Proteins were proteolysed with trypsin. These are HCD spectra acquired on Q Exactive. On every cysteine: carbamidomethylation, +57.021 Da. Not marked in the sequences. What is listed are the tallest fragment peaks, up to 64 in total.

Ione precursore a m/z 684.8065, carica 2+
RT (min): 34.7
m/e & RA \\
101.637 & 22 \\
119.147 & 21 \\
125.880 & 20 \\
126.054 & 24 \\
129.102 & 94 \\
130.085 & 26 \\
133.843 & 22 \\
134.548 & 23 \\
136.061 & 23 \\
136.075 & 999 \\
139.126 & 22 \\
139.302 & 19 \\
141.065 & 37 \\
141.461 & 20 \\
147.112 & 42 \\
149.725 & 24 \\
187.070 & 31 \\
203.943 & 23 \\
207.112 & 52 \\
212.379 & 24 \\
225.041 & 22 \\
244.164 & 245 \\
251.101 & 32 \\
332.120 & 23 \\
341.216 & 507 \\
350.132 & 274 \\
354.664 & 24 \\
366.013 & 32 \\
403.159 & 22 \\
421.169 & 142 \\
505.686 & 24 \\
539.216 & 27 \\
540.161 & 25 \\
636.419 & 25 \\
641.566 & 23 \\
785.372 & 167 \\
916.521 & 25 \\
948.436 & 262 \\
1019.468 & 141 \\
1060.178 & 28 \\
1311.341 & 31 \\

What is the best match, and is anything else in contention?
ADYAYGENGSPPK (almost certain, 99%)

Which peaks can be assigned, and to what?
129.102: y1-H2O; 130.085: y1-NH3; 136.075: imm Y; 147.112: y1; 187.070: b2; 244.164: y2; 332.120: b3-H2O; 341.216: y3; 350.132: b3; 403.159: b4-H2O; 421.169: b4; 785.372: y8; 948.436: y9; 1019.468: y10

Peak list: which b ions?
b2, b3 and b4.

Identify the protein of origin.
peptidylprolyl isomerase (Bma-fkb-6, A0A1U7F428), residues 93 to 105.

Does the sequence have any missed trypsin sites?
None were missed.

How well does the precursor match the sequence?
Taking 684.8070 as the calculated m/z, the error equals -0.7 ppm.